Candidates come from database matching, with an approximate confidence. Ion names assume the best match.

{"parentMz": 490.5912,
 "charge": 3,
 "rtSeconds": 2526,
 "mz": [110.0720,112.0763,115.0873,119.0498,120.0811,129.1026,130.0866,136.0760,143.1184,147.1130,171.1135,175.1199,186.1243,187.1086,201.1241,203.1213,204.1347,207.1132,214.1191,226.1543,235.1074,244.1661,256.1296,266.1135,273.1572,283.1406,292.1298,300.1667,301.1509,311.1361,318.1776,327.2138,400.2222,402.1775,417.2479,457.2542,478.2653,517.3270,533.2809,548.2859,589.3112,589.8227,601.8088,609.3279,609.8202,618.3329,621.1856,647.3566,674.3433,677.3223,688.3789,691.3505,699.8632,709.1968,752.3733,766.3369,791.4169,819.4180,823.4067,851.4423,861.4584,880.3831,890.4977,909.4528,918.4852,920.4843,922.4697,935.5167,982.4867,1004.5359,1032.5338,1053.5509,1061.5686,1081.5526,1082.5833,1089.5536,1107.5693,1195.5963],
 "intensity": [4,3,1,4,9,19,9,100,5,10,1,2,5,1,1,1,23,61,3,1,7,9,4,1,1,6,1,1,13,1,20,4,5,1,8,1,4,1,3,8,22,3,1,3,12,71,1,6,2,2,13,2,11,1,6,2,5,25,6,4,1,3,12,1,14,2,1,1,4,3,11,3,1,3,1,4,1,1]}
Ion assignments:
147.1130	y1
204.1347	y2
318.1776	y3
417.2479	y4
548.2859	y5
647.3566	y6
909.4528	y8
533.2809	y9 2+
589.8227	y10 2+
618.3329	y11 2+
699.8632	y12 2+
235.1074	b2
292.1298	b3
823.4067	b7
922.4697	b8
129.1026	y1-H2O
130.0866	y1-NH3
186.1243	y2-H2O
187.1086	y2-NH3
300.1667	y3-H2O
301.1509	y3-NH3
400.2222	y4-NH3
609.3279	y11-H2O 2+
609.8202	y11-NH3 2+
691.3505	b6-NH3
207.1132	a2
143.1184	int(GI-CO)
171.1135	int(GI)
214.1191	int(VN)
327.2138	int(GIR)
120.0811	imm. F
136.0760	imm. Y
Possible peptides: {"AYGIRFDVMVNGK": "high, 99%"}
Modified residues: none; Precursor error: +1.4 ppm; Intensity explained: 68%; Cleavages seen: 11 of 12; From protein: P2X purinoceptor 5 (P2RX5, Q93086); Order taken from the database: F6-D7

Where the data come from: The sample under study is from Homo sapiens. Digestion enzyme: trypsin. Tandem mass spectra were obtained by HCD.